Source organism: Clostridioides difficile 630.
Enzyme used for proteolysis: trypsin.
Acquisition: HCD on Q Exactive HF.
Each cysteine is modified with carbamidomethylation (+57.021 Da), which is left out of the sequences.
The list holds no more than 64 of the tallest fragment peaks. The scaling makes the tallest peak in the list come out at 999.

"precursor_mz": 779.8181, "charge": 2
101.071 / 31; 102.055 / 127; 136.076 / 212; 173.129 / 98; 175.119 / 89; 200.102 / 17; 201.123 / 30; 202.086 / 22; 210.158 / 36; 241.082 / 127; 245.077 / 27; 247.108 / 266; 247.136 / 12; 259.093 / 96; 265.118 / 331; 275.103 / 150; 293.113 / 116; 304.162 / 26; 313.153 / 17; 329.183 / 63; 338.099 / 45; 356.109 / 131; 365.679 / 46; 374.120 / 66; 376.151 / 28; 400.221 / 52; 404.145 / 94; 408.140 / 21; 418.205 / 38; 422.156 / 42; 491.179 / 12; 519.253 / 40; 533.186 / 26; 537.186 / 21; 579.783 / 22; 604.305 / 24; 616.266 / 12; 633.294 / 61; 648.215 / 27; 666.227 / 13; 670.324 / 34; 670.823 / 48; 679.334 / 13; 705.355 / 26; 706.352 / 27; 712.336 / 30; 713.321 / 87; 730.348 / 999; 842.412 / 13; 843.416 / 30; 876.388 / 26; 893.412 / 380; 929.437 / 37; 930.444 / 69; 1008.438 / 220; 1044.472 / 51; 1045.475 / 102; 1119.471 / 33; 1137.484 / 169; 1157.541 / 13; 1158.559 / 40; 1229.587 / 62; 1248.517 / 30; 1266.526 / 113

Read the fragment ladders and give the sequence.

Given a precursor m/z of 779.8181 and a charge of 2+, the neutral mass equals 1557.622 Da.

y series, read from the C-terminus, beginning at water plus a proton (19.018):
y1 175.119: +156.101 = R
y2 304.162: +129.043 = E
y3 418.205: +114.043 = N
y4 519.253: +101.048 = T
y5 633.294: +114.041 = N
y6 730.348: +97.054 = P
y7 893.412: +163.064 = Y
y8 1008.438: +115.026 = D
y9 1137.484: +129.046 = E
y10 1266.526: +129.042 = E
From: last y ion; to: whole peptide (MH+); difference: 292.10 = a gap that fits E + Y (order open)

In the b series, reading runs from the N-terminus and begins at a proton (1.007):
b2 293.113: +292.106 = a gap that fits E + Y (order open)
b3 422.156: +129.043 = E
b5 666.227: +244.071 = a gap that fits D + E, or M(+15.99) + P (order open)

Putting the steps together: [292.106]EEDYPNTNER. This is not a full sequence.

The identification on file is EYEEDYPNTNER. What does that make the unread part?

- EY: calculated 292.106, observed 292.106
The whole peptide comes to 1557.622 Da, against 1557.622 measured.

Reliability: 99%
Peak labels:
mz,ion
102.055,a1
136.076,immonium Y
175.119,y1
241.082,int EE-H2O
245.077,int ED
259.093,int EE
265.118,a2
275.103,b2-H2O
293.113,b2
304.162,y2
313.153,int PNT
356.109,int EED-H2O
365.679,y6 2+
374.120,int EED
376.151,int DYP
404.145,b3-H2O
408.140,int EDY
418.205,y3
422.156,b3
519.253,y4
533.186,b4-H2O
537.186,int YEED
616.266,y5-NH3
633.294,y5
648.215,b5-H2O
666.227,b5
712.336,y6-H2O
713.321,y6-NH3
730.348,y6
876.388,y7-NH3
893.412,y7
1008.438,y8
1119.471,y9-H2O
1137.484,y9
1248.517,y10-H2O
1266.526,y10